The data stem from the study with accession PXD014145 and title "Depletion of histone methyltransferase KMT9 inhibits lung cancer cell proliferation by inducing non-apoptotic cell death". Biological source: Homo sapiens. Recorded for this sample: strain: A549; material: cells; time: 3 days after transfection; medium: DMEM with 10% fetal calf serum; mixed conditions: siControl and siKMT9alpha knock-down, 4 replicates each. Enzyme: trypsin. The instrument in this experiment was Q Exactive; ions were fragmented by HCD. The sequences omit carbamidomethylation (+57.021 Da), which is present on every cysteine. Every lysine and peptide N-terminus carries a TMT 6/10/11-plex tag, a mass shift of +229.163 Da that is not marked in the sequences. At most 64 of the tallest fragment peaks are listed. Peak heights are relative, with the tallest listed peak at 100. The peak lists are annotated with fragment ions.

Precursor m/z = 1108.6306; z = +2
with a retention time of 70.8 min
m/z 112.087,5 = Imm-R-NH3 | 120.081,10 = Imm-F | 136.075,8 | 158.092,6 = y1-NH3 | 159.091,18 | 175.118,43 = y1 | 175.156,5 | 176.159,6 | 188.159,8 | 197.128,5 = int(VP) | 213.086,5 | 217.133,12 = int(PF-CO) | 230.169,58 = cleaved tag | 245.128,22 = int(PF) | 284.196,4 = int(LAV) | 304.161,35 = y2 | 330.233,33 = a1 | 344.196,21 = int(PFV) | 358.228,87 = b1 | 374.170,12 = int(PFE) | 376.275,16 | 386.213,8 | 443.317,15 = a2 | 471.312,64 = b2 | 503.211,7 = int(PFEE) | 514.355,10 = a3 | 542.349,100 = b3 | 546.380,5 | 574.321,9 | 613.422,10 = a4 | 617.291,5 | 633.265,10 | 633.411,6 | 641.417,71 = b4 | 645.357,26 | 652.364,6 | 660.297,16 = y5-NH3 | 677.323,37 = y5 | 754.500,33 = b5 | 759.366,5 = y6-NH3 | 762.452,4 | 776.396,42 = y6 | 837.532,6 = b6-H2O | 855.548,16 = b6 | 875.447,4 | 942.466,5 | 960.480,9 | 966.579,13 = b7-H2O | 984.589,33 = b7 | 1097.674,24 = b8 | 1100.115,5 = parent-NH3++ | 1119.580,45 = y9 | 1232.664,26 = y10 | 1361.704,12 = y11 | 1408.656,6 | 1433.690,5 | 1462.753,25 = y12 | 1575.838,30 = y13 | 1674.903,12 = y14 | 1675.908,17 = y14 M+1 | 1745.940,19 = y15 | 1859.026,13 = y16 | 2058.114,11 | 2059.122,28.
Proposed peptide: QLAVLTELPFVVPFEER [0.99]
Modifications: only the fixed ones; Molecular formula: C102[13C]4H167N22[15N]O28; Calculated monoisotopic mass: 2215.2455 Da; Precursor mass error: +0.5 ppm; Intensity explained: 83%; Backbone bonds with an ion: 12 of 16; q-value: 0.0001; From protein: Ubiquitin-protein ligase E3C (UBE3C, Q15386); Residues: 682-698; Organism: Homo sapiens; Residues whose order the peaks leave open: P9-V11, P13-E15